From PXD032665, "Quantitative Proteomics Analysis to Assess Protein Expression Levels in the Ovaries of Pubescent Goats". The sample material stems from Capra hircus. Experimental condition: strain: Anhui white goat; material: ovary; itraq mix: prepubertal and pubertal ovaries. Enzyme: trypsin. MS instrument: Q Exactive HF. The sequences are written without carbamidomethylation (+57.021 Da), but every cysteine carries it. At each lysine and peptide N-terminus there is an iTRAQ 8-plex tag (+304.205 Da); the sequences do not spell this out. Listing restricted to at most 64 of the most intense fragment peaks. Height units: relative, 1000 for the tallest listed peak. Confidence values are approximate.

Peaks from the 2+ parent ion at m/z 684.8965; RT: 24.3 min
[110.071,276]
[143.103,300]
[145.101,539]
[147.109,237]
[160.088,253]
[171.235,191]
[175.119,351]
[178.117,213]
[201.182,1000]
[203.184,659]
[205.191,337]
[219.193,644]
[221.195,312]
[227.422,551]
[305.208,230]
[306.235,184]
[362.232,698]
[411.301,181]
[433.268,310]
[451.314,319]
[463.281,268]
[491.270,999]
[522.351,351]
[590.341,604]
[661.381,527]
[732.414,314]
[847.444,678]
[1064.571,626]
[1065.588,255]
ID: GEVAADAK
Confidence in the match: 99%
Next best: none close
Calculated monoisotopic mass: 1367.7870 Da; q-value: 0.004
Interpreted peaks:
m/z 305.208: cleaved tag
m/z 362.232: b_1
m/z 451.314: y_1
m/z 463.281: a_2
m/z 491.270: b_2
m/z 522.351: y_2
m/z 590.341: b_3
m/z 661.381: b_4
m/z 732.414: b_5
m/z 847.444: b_6